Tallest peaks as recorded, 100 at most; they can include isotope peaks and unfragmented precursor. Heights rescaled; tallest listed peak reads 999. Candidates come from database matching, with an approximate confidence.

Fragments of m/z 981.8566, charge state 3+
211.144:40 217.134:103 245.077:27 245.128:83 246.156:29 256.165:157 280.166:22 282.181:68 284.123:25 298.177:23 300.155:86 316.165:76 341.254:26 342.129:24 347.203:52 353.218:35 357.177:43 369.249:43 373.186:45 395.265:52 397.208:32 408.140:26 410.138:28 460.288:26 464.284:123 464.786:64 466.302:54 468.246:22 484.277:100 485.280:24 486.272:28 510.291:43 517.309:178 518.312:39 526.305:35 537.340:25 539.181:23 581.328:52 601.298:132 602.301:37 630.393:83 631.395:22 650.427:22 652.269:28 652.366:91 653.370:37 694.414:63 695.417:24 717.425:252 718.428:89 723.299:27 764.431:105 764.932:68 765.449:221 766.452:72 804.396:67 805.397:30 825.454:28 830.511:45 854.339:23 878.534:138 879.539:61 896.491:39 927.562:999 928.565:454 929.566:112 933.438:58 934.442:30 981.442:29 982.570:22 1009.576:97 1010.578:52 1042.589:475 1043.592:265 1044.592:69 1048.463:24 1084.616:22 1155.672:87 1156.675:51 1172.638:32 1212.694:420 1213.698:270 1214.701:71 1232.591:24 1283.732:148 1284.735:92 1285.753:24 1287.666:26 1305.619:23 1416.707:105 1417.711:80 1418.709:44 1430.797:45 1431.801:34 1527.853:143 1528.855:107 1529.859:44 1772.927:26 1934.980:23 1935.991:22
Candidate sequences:
1) AIALDPALLMYDEPFAGLDPISLGLTAR [99%]
Molecular formula: C135H215N31O40S | Calculated mass: 2942.5463 Da | Cleavages seen: 24 of 27 | Protein: ABC transporter ATP-binding protein (ttg2A, Q0K676) | Taxon: Cupriavidus necator | Neutral mass: 2942.548 Da | Order taken from the database: A1-A3, A27-R28
Ions assigned: 211.144 internal PI | 217.134 internal PF-CO | 245.077 internal DE | 245.128 internal PF | 246.156 y2 | 256.165 b3 | 280.166 internal PIS-H2O | 282.181 internal PAL | 284.123 internal DPA | 298.177 internal PIS | 300.155 internal ALD | 316.165 internal PFA | 341.254 a4 | 342.129 internal DEP | 347.203 y3 | 357.177 internal AGLD | 369.249 b4 | 373.186 internal PFAG | 395.265 internal PALL | 397.208 internal ALDP | 408.140 internal YDE | 410.138 internal MYD | 460.288 y4 | 464.284 y9^2 | 464.786 y9^2 13C | 484.277 b5 | 485.280 b5 13C | 486.272 internal PFAGL | 517.309 y5 | 518.312 y5 13C | 526.305 internal PALLM | 539.181 internal MYDE | 581.328 b6 | 601.298 internal PFAGLD | 602.301 internal PFAGLD 13C | 630.393 y6 | 631.395 y6 13C | 652.366 b7 | 653.370 b7 13C | 717.425 y7 | 718.428 y7 13C | 764.431 y15^2 | 764.932 y15^2 13C | 765.449 b8 | 766.452 b8 13C | 830.511 y8 | 878.534 b9 | 879.539 b9 13C | 927.562 y9 | 928.565 y9 13C | 929.566 y9 13C2 | 1009.576 b10 | 1010.578 b10 13C | 1042.589 y10 | 1043.592 y10 13C | 1044.592 y10 13C2 | 1155.672 y11 | 1156.675 y11 13C | 1172.638 b11 | 1212.694 y12 | 1213.698 y12 13C | 1214.701 y12 13C2 | 1283.732 y13 | 1284.735 y13 13C | 1287.666 b12 | 1416.707 b13 | 1417.711 b13 13C | 1418.709 b13 13C2 | 1430.797 y14 | 1431.801 y14 13C | 1527.853 y15 | 1528.855 y15 13C | 1529.859 y15 13C2 | 1934.980 y18 | 1935.991 y18 13C

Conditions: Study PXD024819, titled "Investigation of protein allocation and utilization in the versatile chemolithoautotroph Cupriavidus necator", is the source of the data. Source organism: Cupriavidus necator H16. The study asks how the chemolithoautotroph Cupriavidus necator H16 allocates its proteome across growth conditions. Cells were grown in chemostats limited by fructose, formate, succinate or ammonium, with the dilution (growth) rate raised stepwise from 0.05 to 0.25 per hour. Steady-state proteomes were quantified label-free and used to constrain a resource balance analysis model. Conditions of this sample: strain: H16 (DSM 428); genome: GCA_000009285.2; material: whole cells; setting: chemostat steady state; medium: minimal medium, ammonium limitation (fructose carbon source); dilution rate: 0.20 per hour. enzyme=trypsin. Precursors were fragmented using HCD; instrument: Q Exactive HF.